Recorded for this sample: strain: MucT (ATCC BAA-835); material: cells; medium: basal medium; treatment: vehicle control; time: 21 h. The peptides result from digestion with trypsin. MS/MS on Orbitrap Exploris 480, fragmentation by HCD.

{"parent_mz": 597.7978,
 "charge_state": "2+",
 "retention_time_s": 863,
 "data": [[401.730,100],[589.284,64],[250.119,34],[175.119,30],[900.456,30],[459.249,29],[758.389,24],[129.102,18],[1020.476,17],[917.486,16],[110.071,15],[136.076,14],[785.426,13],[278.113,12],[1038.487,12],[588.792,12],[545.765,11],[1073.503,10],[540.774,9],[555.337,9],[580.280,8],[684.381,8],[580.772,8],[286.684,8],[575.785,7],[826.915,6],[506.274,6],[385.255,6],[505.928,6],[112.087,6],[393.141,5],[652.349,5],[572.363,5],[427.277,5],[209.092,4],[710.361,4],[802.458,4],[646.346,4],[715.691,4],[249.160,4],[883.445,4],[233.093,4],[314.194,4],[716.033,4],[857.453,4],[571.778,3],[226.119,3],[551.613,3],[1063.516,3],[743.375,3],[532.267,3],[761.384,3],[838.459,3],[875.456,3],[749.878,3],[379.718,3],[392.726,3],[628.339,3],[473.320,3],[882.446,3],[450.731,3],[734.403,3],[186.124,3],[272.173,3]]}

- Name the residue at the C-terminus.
  R, arginine.

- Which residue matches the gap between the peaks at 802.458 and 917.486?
  Delta = 115.028; match: aspartate (D) (residue mass 115.027).

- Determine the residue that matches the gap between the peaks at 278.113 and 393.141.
  That is a gap of 115.028, so it matches aspartate (D) (residue mass 115.027).

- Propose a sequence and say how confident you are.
  NYDTEQLRR [0.99]

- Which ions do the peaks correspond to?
  y1+ (175.119), y4+ (572.363), y4++ (286.684), y6+ (802.458), y6++ (401.730), y7+ (917.486), y7++ (459.249), y8++ (540.774), b2+ (278.113), b3+ (393.141), b8+ (1020.476), y2-NH3+ (314.194), y3-NH3+ (427.277), y4-NH3+ (555.337), y5-NH3+ (684.381), y6-NH3+ (785.426), y6-H2O++ (392.726), y7-NH3+ (900.456), y7-NH3++ (450.731), y8-NH3+ (1063.516), y8-NH3++ (532.267), a2+ (250.119), p-H2O++ (588.792), p-NH3++ (589.284), immonium R-NH3 (112.087), immonium Y (136.076)

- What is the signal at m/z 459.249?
  At m/z 459.249 the ion is y7++, which denotes the last 7 residues (DTEQLRR), charge 2+.